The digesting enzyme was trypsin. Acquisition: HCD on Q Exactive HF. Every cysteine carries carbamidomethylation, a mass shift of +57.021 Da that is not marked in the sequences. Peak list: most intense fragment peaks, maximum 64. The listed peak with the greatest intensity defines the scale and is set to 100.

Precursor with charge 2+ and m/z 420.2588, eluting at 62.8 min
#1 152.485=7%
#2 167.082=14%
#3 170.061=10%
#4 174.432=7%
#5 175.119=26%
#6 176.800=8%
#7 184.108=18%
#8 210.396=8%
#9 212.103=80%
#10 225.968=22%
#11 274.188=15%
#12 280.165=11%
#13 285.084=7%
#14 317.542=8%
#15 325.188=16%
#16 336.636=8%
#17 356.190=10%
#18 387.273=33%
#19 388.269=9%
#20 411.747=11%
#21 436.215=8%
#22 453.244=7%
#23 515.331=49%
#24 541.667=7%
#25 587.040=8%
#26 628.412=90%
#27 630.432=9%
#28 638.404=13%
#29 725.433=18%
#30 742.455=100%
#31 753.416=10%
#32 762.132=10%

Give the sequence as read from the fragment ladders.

The 2+ precursor ion, m/z 420.2588, has neutral mass 838.503 Da.

Stepping through the y ions from the C-terminus, beginning from water plus a proton (19.018):
y1 175.119: +156.101 = R
y2 274.188: +99.069 = V
y3 387.273: +113.085 = L/I
y4 515.331: +128.058 = Q
y5 628.412: +113.081 = L/I
y6 742.455: +114.043 = N
Last y ion to MH+: 97.06 = P

The b series is read from the N-terminus and starts from a proton (1.007):
b2 212.103: +211.096 = perhaps N + P (order unknown)
b3 325.188: +113.085 = L/I
b4 453.244: +128.056 = Q
From the final b ion to the whole peptide (MH+ minus water): 368.26 = residues left unassigned

The matching sequence is PNIQIVR, which has a calculated mass of 838.502 Da. Telling L from I takes more than these masses.

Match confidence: high, 99%
Assigned peaks: y6 742.455 | y5 628.412 | b2 212.103 | y4 515.331 | y3 387.273 | y1 175.119 | y6-NH3 725.433 | a2 184.108 | b3 325.188 | y2 274.188 | parent-NH3++ 411.747 | b4 453.244